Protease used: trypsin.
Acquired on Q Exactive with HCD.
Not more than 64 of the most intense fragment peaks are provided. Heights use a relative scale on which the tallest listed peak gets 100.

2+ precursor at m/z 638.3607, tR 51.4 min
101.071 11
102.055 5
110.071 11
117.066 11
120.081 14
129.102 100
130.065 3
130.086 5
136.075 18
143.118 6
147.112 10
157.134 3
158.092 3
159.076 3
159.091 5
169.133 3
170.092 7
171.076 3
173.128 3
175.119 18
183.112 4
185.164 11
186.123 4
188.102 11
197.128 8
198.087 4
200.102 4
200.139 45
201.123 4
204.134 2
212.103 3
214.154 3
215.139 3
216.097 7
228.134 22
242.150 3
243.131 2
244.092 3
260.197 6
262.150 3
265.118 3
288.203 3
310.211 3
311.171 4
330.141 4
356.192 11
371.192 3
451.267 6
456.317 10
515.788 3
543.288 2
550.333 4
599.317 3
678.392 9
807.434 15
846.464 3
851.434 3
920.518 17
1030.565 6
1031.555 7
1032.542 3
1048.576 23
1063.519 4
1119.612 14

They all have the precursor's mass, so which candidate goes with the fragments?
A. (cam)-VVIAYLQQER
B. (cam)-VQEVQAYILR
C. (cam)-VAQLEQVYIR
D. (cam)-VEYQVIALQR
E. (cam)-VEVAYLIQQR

C ((cam)-VAQLEQVYIR). Matched fragment ions of the b and y series: 2 for A, 3 for B, 11 for C, 2 for D and 2 for E.

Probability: 85%
Annotation:
m/z 101.071: immonium Q
m/z 102.055: immonium E
m/z 129.102: a1
m/z 136.075: immonium Y
m/z 158.092: y1-NH3
m/z 175.119: y1
m/z 200.102: int(AQ)
m/z 200.139: a2
m/z 214.154: int(QL-CO)
m/z 215.139: int(LE-CO)
m/z 228.134: b2
m/z 242.150: int(QL)
m/z 243.131: int(LE)
m/z 288.203: y2
m/z 356.192: b3
m/z 371.192: int(QLE)
m/z 451.267: y3
m/z 515.788: y8-H2O^2
m/z 550.333: y4
m/z 678.392: y5
m/z 807.434: y6
m/z 920.518: y7
m/z 1030.565: y8-H2O
m/z 1031.555: y8-NH3
m/z 1048.576: y8
m/z 1119.612: y9